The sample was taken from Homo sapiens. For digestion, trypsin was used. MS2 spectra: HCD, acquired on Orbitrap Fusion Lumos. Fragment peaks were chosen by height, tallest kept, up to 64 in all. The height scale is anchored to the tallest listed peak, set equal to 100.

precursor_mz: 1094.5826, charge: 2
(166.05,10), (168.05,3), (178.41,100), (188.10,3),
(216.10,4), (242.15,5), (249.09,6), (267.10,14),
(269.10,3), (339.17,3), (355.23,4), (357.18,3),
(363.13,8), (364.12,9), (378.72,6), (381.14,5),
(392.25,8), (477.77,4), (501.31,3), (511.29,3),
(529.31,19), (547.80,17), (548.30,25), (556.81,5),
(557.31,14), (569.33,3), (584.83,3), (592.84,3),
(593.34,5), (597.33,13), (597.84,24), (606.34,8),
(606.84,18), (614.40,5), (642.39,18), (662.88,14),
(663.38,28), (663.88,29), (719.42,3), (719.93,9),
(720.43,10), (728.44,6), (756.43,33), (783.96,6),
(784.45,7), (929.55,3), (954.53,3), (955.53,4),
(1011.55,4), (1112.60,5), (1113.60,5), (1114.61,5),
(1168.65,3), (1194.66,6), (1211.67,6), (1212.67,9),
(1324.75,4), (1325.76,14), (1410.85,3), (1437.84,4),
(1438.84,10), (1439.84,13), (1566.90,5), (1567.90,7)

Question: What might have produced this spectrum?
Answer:
- [+304.2071]-SHINPTGTVLLQLENTM[+15.9949]	confident, 99%

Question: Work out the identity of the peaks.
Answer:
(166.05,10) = y1, (168.05,3) = none, (178.41,100) = none, (188.10,3) = int(NT-CO),
(216.10,4) = int(NT), (242.15,5) = int(LQ), (249.09,6) = y2-H2O, (267.10,14) = y2,
(269.10,3) = none, (339.17,3) = int(LEN-H2O), (355.23,4) = int(LLQ), (357.18,3) = int(LEN),
(363.13,8) = y3-H2O, (364.12,9) = y3-NH3, (378.72,6) = none, (381.14,5) = y3,
(392.25,8) = b1, (477.77,4) = none, (501.31,3) = a2, (511.29,3) = b2-H2O,
(529.31,19) = b2, (547.80,17) = b8-H2O(2+), (548.30,25) = none, (556.81,5) = b8(2+),
(557.31,14) = none, (569.33,3) = int(PTGTVL), (584.83,3) = none, (592.84,3) = none,
(593.34,5) = none, (597.33,13) = b9-H2O(2+), (597.84,24) = none, (606.34,8) = b9(2+),
(606.84,18) = none, (614.40,5) = a3, (642.39,18) = b3, (662.88,14) = b10(2+),
(663.38,28) = none, (663.88,29) = none, (719.42,3) = b11(2+), (719.93,9) = none,
(720.43,10) = none, (728.44,6) = a4, (756.43,33) = b4, (783.96,6) = none,
(784.45,7) = none, (929.55,3) = none, (954.53,3) = b6, (955.53,4) = none,
(1011.55,4) = b7, (1112.60,5) = b8, (1113.60,5) = b8 iso1, (1114.61,5) = b8 iso2,
(1168.65,3) = none, (1194.66,6) = none, (1211.67,6) = b9, (1212.67,9) = none,
(1324.75,4) = b10, (1325.76,14) = none, (1410.85,3) = none, (1437.84,4) = b11,
(1438.84,10) = none, (1439.84,13) = none, (1566.90,5) = none, (1567.90,7) = none